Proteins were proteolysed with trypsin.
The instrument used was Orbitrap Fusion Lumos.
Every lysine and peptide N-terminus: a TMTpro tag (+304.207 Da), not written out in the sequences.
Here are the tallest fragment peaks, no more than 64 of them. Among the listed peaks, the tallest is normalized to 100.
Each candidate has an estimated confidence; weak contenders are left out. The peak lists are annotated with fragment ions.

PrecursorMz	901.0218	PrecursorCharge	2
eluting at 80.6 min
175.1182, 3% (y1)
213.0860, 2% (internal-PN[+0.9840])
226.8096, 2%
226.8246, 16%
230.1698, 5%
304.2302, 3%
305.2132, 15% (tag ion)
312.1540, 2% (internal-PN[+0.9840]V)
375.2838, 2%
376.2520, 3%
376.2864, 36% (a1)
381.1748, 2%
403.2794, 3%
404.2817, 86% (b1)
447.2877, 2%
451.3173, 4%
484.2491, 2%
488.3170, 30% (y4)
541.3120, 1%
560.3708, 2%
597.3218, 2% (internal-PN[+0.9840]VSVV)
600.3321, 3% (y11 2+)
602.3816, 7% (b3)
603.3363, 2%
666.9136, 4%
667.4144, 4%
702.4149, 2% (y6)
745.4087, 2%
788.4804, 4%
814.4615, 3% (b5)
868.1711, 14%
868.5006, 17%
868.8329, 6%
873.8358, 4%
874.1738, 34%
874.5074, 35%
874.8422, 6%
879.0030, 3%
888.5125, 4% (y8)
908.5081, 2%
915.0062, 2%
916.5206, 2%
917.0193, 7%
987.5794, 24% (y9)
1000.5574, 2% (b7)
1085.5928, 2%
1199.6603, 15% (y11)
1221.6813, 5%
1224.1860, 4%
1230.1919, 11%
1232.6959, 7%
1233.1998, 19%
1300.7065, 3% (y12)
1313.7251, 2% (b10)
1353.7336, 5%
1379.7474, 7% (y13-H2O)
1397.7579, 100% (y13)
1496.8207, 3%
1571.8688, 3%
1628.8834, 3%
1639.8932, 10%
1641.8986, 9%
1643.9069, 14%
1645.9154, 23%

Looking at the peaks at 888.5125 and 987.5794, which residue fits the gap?
The residue matching the gap of 99.0669 is valine (V), residue mass 99.0684.

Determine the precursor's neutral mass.
Mass (neutral) 1800.029 Da, computed as (m/z − 1.00728) × 2.

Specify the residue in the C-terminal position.
R, arginine.

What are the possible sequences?
  VPTPN[+0.9840]VSVVDLTVR 98%

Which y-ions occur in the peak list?
y1, y4, y6, y8, y9, y11, y12 and y13.

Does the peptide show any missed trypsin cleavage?
There are none.

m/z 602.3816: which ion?
It is b3 at m/z 602.3816: the first 3 residues (VPT), charge 1+.

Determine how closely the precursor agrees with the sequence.
Theory gives m/z 901.0232; the error is then -1.5 ppm.